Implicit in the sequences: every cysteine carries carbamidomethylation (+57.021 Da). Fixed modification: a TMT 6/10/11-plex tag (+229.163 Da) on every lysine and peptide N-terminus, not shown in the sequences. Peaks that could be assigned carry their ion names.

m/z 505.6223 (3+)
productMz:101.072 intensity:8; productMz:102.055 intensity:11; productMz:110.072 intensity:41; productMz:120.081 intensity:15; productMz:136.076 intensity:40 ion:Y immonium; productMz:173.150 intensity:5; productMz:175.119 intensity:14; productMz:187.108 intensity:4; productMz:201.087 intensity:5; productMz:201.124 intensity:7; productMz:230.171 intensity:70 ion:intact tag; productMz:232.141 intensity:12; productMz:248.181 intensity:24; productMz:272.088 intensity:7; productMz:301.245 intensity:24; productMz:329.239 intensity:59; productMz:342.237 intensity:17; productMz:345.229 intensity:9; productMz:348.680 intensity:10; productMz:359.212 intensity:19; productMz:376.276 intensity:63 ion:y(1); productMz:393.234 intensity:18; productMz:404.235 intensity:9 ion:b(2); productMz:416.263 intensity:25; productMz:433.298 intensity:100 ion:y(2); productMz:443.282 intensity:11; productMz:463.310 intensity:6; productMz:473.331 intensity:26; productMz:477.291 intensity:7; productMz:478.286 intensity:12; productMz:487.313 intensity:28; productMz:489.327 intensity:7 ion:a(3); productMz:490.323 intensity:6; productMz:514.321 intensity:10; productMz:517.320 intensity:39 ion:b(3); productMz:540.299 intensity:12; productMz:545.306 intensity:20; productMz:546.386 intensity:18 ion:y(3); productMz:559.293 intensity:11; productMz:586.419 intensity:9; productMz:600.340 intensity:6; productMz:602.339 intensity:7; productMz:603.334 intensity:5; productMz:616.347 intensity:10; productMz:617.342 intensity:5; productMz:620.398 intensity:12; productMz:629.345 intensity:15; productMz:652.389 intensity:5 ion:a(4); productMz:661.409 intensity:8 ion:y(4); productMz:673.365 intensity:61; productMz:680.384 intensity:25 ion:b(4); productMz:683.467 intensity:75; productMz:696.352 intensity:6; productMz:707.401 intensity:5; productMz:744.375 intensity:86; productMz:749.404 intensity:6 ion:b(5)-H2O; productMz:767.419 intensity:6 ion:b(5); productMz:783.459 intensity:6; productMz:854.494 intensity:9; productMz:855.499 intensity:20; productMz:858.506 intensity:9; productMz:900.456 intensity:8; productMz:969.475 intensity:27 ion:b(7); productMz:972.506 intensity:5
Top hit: SSLYSSDIGK
Certainty: 0.99
Runners-up: none
Theoretical neutral mass: 1513.8394 Da
Cleavages seen: 8 of 9
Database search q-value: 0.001
Observed mass: 1513.845 Da
Residues whose order the peaks leave open: S1-S2

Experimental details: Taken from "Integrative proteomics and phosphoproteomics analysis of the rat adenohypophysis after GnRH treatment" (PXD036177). The sample derives from Rattus norvegicus. Peptides were generated by digestion with trypsin. Mass spectrometer: Q Exactive HF. Fragmentation method: HCD.